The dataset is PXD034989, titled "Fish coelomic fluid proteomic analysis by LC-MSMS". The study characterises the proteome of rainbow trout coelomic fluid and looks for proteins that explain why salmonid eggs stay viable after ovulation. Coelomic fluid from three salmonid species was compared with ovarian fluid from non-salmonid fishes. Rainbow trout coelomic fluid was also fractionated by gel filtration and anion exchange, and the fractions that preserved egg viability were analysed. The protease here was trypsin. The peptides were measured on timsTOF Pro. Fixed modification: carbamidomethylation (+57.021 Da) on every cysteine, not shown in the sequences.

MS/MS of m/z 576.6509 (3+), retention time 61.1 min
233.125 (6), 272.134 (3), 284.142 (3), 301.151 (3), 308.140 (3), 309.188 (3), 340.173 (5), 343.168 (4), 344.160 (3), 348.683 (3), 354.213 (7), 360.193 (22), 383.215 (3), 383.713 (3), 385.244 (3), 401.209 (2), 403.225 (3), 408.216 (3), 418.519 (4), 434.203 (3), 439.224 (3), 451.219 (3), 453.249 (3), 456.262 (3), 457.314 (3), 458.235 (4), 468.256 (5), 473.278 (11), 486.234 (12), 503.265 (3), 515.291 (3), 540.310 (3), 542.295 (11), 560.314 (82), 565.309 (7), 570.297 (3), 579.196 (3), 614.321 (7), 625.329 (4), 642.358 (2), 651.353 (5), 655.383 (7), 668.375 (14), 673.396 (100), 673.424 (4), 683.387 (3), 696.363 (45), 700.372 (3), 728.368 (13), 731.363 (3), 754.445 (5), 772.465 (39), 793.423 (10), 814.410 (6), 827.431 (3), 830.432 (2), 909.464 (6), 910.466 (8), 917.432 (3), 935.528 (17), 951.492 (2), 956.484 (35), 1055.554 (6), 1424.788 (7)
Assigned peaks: 272.134 is y2-NH3, 340.173 is b7-NH3++, 343.168 is y3-NH3, 348.683 is b7++, 354.213 is int. KPGA, 360.193 is y3, 385.244 is int. LSLA, 453.249 is b4-H2O, 456.262 is y4-NH3, 473.278 is y4, 486.234 is int. PGAPY, 542.295 is y5-H2O, 560.314 is y5, 625.329 is b6, 655.383 is y6-H2O, 668.375 is a7, 673.396 is y6, 696.363 is b7, 754.445 is y7-H2O, 772.465 is y7, 793.423 is b8, 935.528 is y8, 956.484 is b9, 1055.554 is b10
Candidate: DLNKPGAPYVLSLANR
Est. probability: 0.99
Mass error: -3.3 ppm
Bond coverage: 8 of 15
Observed mass: 1726.931 Da